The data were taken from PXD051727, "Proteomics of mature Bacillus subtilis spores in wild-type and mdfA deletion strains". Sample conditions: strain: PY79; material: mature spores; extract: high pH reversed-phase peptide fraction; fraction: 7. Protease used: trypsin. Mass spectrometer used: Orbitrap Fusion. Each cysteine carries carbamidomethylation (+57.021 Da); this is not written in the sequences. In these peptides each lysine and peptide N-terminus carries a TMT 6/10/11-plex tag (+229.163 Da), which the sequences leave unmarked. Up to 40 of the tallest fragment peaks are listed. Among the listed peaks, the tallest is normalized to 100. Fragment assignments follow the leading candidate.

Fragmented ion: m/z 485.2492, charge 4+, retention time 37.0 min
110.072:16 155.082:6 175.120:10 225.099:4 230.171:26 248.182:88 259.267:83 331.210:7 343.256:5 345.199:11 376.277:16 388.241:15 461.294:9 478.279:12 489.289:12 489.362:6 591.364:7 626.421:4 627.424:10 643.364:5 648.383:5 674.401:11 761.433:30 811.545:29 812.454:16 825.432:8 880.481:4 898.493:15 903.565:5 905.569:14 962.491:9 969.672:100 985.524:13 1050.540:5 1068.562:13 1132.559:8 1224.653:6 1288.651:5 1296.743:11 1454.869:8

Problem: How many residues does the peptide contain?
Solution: A total of 16 residues.

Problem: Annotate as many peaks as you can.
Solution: y7-CH4SO 761.43, tag ion 230.17, immonium H 110.07, b2 388.24, y8-CH4SO 898.49, y9-CH4SO 985.52, y4 478.28, b3 489.29, y6-CH4SO 674.40, y1 175.12, y8 962.49, a3 461.29, y7 825.43, y10-CH4SO 1132.56, y5 591.36, y3 331.21, y12-CH4SO 1288.65, b5 643.36

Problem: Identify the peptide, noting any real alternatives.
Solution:
  ASTPGVM[+15.9949]SHSM[+15.9949]IFGVR 99%